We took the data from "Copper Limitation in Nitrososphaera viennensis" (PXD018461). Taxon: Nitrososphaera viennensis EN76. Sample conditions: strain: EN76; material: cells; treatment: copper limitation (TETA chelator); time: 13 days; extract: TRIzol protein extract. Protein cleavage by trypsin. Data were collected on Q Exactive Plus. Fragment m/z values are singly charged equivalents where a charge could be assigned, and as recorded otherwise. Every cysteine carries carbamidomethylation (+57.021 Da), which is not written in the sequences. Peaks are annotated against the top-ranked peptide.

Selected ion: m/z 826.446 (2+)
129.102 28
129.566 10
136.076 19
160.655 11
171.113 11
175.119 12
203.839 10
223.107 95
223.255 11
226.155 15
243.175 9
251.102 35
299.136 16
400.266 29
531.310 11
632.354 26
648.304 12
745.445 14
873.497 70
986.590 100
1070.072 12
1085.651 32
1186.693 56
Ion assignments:
y1 +R	175.119
y3 +PK	400.266
y4 +M	531.310
y5 +T	632.354
y6 +I	745.445
y7 +Q	873.497
y8 +I	986.590
y9 +V	1085.651
y10 +T	1186.693
b2 +SY	251.102
b6-H2O	648.304
a2	223.107
PK internal	226.155
immonium Y	136.076
Candidate sequences: {"SYSQTVIQITMPKR": "confident"}
Modifications: none
Elemental formula: C72H122N20O22S
Share of listed intensity explained: 82%
Backbone bonds with an ion: 10 of 13
Species: Nitrososphaera viennensis
Residues the ladder does not order: S1-Y2, S3-Q4, P12-K13